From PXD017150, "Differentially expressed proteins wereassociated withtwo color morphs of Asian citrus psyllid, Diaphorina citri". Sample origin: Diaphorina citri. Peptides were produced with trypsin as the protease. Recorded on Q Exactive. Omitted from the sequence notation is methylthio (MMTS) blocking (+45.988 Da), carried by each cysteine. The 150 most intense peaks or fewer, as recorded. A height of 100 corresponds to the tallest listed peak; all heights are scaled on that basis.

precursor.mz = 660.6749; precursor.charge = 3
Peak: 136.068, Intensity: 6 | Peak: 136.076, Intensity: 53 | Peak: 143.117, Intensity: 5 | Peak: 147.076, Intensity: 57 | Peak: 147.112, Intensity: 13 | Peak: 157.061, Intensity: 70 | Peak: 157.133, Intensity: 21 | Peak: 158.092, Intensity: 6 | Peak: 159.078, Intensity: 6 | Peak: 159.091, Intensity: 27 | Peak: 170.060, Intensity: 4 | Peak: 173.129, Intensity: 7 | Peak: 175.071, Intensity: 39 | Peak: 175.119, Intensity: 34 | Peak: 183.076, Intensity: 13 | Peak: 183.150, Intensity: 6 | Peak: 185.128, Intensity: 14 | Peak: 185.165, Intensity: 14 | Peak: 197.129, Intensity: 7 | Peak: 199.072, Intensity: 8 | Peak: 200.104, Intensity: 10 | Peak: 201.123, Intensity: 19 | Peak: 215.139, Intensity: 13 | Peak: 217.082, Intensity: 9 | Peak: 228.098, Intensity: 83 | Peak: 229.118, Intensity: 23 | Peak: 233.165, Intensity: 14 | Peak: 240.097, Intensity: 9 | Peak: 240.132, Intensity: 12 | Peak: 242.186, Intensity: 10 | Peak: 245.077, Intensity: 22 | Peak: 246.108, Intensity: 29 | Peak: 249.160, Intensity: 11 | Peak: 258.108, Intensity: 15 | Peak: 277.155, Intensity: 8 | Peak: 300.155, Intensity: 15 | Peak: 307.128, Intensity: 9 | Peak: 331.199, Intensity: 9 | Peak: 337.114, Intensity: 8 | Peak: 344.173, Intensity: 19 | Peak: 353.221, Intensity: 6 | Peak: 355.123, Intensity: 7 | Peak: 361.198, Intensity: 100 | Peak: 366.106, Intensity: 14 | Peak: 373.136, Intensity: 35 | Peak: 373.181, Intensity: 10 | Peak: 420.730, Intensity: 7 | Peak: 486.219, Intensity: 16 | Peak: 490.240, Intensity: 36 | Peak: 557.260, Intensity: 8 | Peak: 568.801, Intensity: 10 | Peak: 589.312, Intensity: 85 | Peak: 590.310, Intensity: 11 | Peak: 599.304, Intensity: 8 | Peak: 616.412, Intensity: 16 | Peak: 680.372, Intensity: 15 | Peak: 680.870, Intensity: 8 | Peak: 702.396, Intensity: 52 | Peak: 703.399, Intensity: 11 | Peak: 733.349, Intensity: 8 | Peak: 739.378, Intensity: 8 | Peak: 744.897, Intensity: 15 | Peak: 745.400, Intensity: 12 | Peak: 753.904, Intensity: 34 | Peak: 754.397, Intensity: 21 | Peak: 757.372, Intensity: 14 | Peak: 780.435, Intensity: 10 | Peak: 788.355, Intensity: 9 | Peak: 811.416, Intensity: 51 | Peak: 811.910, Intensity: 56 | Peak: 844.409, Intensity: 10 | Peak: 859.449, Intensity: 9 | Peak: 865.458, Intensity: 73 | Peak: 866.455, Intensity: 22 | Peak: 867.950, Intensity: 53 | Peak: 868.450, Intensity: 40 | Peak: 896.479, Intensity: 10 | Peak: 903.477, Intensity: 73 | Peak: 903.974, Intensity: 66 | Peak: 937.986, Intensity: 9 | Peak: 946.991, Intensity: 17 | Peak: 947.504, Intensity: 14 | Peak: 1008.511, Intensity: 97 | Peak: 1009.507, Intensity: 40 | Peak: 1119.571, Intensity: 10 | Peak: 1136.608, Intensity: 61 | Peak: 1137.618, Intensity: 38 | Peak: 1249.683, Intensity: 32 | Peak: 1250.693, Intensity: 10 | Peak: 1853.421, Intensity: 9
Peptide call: SSALDEQLKE[Methyl]YIVEWR
P(correct): 90%
Other contenders: nothing close
Formula: C89H138N22O29
Theoretical neutral mass: 1979.0000 Da
Precursor error: +1.4 ppm
Explained intensity: 82%
Cleavages seen: 14 of 15
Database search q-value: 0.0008
Protein match: Troponin T isoform X4 (LOC103514096, A0A3Q0J8A6)
Precursor neutral mass: 1979.003 Da
Peaks accounted for:
175.119 y1
361.198 y2
490.240 y3
589.312 y4
702.396 y5
865.458 y6
1008.511 y7
1136.608 y8
568.801 y8²⁺
1249.683 y9
753.904 y11²⁺
811.416 y12²⁺
867.950 y13²⁺
903.477 y14²⁺
946.991 y15²⁺
175.071 b2
246.108 b3
844.409 b8
158.092 y1-NH3
344.173 y2-NH3
1119.571 y8-NH3
680.372 y10-H2O²⁺
744.897 y11-H2O²⁺
859.449 y13-NH3²⁺
937.986 y15-H2O²⁺
157.061 b2-H2O
228.098 b3-H2O
147.076 a2
157.133 int AL-CO
185.128 int AL
201.123 int LD-CO
217.082 int DE-CO
229.118 int LD
240.097 int EQ-H2O
242.186 int LK
245.077 int DE
249.160 int YI-CO
258.108 int EQ
277.155 int YI
300.155 int ALD
307.128 int E[Methyl]Y
355.123 int DEQ-H2O
373.136 int DEQ
486.219 int LDEQ
136.076 Imm-Y
159.091 Imm-W
590.310 y4 13C
680.870 y10-H2O²⁺ 13C
703.399 y5 13C
745.400 y11-H2O²⁺ 13C
866.455 y6 13C
868.450 y13²⁺ 13C
903.974 y14²⁺ 13C
1009.507 y7 13C
1137.618 y8 13C
1250.693 y9 13C